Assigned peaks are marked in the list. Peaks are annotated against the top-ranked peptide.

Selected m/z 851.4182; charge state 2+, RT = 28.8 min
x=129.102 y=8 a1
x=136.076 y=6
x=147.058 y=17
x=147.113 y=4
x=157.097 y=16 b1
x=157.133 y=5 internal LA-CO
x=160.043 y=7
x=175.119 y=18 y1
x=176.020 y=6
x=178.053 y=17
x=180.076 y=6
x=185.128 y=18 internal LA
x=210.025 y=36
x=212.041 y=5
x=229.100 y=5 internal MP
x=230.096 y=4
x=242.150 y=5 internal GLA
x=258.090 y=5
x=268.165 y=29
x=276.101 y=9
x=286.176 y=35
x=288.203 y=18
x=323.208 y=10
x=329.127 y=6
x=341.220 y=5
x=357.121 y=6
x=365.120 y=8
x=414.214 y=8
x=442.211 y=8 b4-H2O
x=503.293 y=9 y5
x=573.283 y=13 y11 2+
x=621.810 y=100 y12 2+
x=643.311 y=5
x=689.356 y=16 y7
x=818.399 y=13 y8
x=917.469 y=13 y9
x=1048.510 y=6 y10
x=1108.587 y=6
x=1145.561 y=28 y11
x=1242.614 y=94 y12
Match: (+43.01)-LATMPPMVEGEGLASR
Chance of being right: 99%
Formula: C71H120N20O24S2
Precursor mass error: -0.4 ppm
Explained intensity: 59%
Organism: Homo sapiens

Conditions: Organism: Homo sapiens. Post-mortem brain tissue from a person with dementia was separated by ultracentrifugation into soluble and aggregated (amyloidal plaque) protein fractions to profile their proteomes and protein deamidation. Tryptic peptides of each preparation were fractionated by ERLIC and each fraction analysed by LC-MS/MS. Conditions of this sample: run type: fraction series; material: post-mortem brain tissue; clinical group: dementia; fraction: ERLIC fraction 05. Proteins were subjected to digestion with trypsin. Precursor fragmentation: HCD.